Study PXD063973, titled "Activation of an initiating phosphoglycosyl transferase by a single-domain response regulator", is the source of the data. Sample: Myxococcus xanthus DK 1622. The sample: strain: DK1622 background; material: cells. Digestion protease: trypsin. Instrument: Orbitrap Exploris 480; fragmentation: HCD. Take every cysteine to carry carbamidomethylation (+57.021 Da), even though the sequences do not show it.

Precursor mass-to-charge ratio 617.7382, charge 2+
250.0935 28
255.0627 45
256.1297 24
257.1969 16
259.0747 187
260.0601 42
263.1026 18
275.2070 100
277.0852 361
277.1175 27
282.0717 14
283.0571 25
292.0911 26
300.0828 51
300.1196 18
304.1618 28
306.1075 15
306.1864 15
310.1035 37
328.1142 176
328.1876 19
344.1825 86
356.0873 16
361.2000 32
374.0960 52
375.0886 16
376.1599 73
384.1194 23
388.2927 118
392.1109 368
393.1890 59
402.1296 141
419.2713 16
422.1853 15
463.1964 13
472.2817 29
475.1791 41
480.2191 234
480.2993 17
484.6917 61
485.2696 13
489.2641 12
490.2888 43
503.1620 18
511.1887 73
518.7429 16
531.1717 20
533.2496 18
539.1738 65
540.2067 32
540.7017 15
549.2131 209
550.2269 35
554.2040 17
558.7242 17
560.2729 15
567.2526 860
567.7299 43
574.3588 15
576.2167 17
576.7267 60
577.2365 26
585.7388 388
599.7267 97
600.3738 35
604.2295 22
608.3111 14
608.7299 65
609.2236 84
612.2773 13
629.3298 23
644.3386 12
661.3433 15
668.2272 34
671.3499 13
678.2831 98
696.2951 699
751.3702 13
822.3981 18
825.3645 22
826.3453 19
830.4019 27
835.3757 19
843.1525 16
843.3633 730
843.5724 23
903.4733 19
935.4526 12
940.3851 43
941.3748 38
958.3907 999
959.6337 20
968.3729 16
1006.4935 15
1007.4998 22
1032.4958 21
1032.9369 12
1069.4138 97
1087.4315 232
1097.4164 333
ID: M(+15.99)EDFESSW(+31.99)R, 90%
Chemical formula: C51H71N13O21S
Theoretical neutral mass: 1233.4608 Da
Precursor error: +0.8 ppm
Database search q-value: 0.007
Taxon: Myxococcus xanthus
Order taken from the database: W8-R9
Peaks accounted for: y(2) = 393.1890; y(3) = 480.2191; y(4) = 567.2526; y(5) = 696.2951; y(6) = 843.3633; y(6)++ = 422.1853; y(7) = 958.3907; y(8) = 1087.4315; b(2) = 277.0852; b(3) = 392.1109; b(5) = 668.2272; y(2)-NH3 = 376.1599; y(3)-NH3 = 463.1964; y(4)-NH3 = 550.2269; y(5)-H2O = 678.2831; y(7)-H2O = 940.3851; y(8)-H2O = 1069.4138; b(2)-H2O = 259.0747; b(3)-CH4SO = 328.1142; b(4)-CH4SO = 475.1791; b(5)-CH4SO = 604.2295; precursor-CH4SO++ = 585.7388; precursor-H2O++ = 608.7299; precursor-NH3++ = 609.2236; int DF = 263.1026; int FE = 277.1175; int SW(+31.99) = 306.1075